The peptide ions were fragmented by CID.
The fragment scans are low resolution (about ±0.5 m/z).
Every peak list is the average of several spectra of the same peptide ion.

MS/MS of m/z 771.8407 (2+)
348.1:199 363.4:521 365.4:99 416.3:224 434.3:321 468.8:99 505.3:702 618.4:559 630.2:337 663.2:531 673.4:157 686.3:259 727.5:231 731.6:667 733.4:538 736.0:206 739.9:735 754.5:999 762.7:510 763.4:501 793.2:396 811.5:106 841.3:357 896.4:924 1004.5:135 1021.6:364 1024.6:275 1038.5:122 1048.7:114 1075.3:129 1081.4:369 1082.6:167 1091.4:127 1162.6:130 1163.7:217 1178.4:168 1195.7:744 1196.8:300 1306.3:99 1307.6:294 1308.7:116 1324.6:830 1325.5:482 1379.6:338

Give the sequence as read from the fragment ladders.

Precursor (2+) at m/z 771.8407: neutral mass 1541.667 Da.

The y ladder begins at 19.018 (water plus a proton) and is read from the C-terminus:
y 363.4: +344.4 = residues not identified by this step
y 434.3: +70.9 = A
y 505.3: +71.0 = A
y 618.4: +113.1 = L/I
y 733.4: +115.0 = D
y 896.4: +163.0 = Y
y 1024.6: +128.2 = K/Q
y 1081.4: +56.8 = G
y 1195.7: +114.3 = N
y 1324.6: +128.9 = E
From the final y ion to the full peptide (MH+): 218.1 = perhaps A + F, or A + M(+15.99), or C + D, or M + S (order unknown)

Here is the b series, read from the N-terminus and starting from a proton (1.007):
b 348.1: +347.1 = residues not identified by this step
b 1038.5: +690.4 = residues not identified by this step

So far the sequence reads [218.1]ENG(K/Q)YDLAA[344.4], with masses in place of the unread parts. Read L as L or I.

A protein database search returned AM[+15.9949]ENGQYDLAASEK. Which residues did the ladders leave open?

Gap 218.1 -> AM[+15.9949] (218.073)
Gap 344.4 -> SEK (344.170)
Whole peptide: calculated 1541.667 Da, measured 1541.667.

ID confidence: 99%
Fragment assignments: 363.4 = y3, 434.3 = y4, 505.3 = y5, 618.4 = y6, 733.4 = y7, 896.4 = y8, 1024.6 = y9, 1081.4 = y10, 1195.7 = y11, 1324.6 = y12, 663.2 = y12^2, 348.1 = b3, 1038.5 = b9, 416.3 = y4-H2O, 1307.6 = y12-NH3, 727.5 = y13-H2O^2, 630.2 = b6-NH3, 1091.4 = b10-H2O, 1162.6 = b11-H2O, 762.7 = parent-H2O^2, 1082.6 = y10 13C, 1196.8 = y11 13C, 1308.7 = y12-NH3 13C, 1325.5 = y12 13C